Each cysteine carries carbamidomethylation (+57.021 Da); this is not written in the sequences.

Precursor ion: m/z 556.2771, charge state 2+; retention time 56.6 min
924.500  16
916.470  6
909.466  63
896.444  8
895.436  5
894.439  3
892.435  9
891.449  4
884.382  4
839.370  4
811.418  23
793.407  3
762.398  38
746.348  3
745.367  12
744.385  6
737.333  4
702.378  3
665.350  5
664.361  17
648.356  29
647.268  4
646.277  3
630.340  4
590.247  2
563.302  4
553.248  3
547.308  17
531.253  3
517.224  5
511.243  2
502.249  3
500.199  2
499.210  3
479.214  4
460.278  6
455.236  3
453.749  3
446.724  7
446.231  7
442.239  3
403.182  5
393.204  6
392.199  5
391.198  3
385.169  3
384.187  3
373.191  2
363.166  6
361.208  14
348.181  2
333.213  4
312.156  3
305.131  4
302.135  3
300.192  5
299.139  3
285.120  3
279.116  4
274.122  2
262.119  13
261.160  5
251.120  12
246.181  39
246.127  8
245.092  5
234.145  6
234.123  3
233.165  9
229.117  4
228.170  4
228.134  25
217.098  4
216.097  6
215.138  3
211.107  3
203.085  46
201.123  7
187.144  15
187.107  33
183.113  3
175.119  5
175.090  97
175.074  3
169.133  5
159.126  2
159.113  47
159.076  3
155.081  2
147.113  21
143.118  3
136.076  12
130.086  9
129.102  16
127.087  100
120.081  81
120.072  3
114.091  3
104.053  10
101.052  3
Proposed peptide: AMFNTSVDVK - 99%
PTMs: none
Molecular formula: C48H78N12O16S
Precursor mass error: +1.5 ppm
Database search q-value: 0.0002
From protein: SHSP domain-containing protein (AXG93_1660s1430, A0A176VR50)
Protein's organism: Marchantia polymorpha
Neutral mass: 1110.540 Da
Fragment ions:
104.053  imm(M)
120.081  imm(F)
129.102  y1-H2O
130.086  y1-NH3
147.113  y1
159.113  internal SV-CO
175.090  a2
187.107  internal SV
203.085  b2
216.097  internal NT
228.170  y2-H2O
234.123  internal FN-CO
246.181  y2
251.120  internal MF-CO
262.119  internal FN
279.116  internal MF
302.135  internal SVD
361.208  y3
363.166  internal FNT
373.191  y7-NH3++
403.182  internal TSVD
446.231  y8-H2O++
446.724  y8-NH3++
455.236  y8++
460.278  y4
547.308  y5
630.340  y6-H2O
648.356  y6
744.385  y7-H2O
745.367  y7-NH3
762.398  y7
891.449  y8-H2O
892.435  y8-NH3
909.466  y8

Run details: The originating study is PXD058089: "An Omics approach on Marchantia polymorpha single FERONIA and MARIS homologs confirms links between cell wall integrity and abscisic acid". Organism of origin: Marchantia polymorpha. Recorded for this sample: run type: fraction series; material: thallus with rhizoids; pooled conditions: Tak-1, Tak-2, Mpfer-1, Mpmri-1; extract: strong cation exchange fractionation; fraction: SCX fraction 5. Proteins were digested with trypsin. The instrument was Q Exactive Plus, and the fragmentation method was HCD.